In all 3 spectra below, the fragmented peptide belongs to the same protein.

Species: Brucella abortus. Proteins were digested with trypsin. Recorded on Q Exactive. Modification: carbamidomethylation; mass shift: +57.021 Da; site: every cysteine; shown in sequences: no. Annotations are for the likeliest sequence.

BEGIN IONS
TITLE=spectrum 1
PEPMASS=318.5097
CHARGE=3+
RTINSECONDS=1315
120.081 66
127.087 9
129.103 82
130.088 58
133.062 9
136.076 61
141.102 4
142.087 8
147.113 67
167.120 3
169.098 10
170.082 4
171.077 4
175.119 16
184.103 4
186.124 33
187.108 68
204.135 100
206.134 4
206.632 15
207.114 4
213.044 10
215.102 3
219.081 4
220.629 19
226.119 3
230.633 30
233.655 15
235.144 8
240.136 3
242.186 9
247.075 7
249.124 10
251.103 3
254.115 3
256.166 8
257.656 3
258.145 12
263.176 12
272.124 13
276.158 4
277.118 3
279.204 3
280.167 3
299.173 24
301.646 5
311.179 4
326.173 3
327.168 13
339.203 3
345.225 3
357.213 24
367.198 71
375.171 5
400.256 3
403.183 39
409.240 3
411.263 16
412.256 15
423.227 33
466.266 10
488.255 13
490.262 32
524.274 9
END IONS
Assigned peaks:
- 147.113: y1 +K
- 204.135: y2 +G
- 367.198: y3 +Y
- 184.103: y3^2+
- 466.266: y4 +V
- 242.186: b2 +LK
- 357.213: b3 +D
- 488.255: b4 +M
- 129.103: y1-18
- 130.088: y1-17
- 186.124: y2-18
- 187.108: y2-17
- 339.203: b3-18
- 219.081: int DM-28
- 247.075: int DM
- 375.171: int KDM
- 136.076: imm Y
First choice: LKDMVYGK (prob. 99%)

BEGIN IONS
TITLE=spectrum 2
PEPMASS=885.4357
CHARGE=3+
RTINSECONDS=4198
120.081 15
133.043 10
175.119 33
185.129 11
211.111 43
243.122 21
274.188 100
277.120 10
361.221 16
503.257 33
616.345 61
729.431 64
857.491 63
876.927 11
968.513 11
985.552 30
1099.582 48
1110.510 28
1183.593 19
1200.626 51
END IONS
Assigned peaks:
- 175.119: y1 +R
- 274.188: y2 +V
- 503.257: y4 +ND
- 616.345: y5 +L
- 729.431: y6 +L
- 857.491: y7 +Q
- 985.552: y8 +Q
- 1099.582: y9 +N
- 1200.626: y10 +T
- 185.129: b2 +LA
- 1110.510: b10
- 968.513: y8-17
- 1183.593: y10-17
- 277.120: int FE
- 120.081: imm F
- 133.043: imm C(cam)
First choice: LAGFTQESFEACLTNQQLLNDVR (prob. 99%)

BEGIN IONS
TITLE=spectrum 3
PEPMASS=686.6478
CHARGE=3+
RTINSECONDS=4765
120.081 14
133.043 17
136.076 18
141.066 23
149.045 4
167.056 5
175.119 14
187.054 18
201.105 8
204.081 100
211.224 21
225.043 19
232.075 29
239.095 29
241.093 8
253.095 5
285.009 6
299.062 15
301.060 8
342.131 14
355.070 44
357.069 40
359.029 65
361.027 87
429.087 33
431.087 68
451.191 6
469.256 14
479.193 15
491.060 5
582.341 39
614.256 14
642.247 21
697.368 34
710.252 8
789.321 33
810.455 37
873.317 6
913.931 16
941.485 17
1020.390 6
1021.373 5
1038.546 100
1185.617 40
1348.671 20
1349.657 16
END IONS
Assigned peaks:
- 175.119: y1 +R
- 469.256: y3 +FF
- 582.341: y4 +L
- 697.368: y5 +D
- 810.455: y6 +I
- 941.485: y7 +M
- 1038.546: y8 +P
- 1185.617: y9 +F
- 1348.671: y10 +Y
- 913.931: y14^2+
- 232.075: b2 +CA
- 710.252: b6
- 873.317: b7 +Y
- 1020.390: b8 +F
- 133.043: a1
- 204.081: a2
- 253.095: int DH
- 342.131: int PED
- 479.193: int PEDH
- 789.321: int PEDHYF
- 120.081: imm F
- 136.076: imm Y
First choice: CAPEDHYFPMIDLFFR (prob. 99%)

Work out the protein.
Twin-arginine translocation signal domain protein (BruAb1_0518, Q57EM5).

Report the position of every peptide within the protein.
LKDMVYGK (49-56), CAPEDHYFPMIDLFFR (117-132), LAGFTQESFEACLTNQQLLNDVR (153-175).

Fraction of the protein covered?
They cover 22% of the protein, 47 of its 217 residues.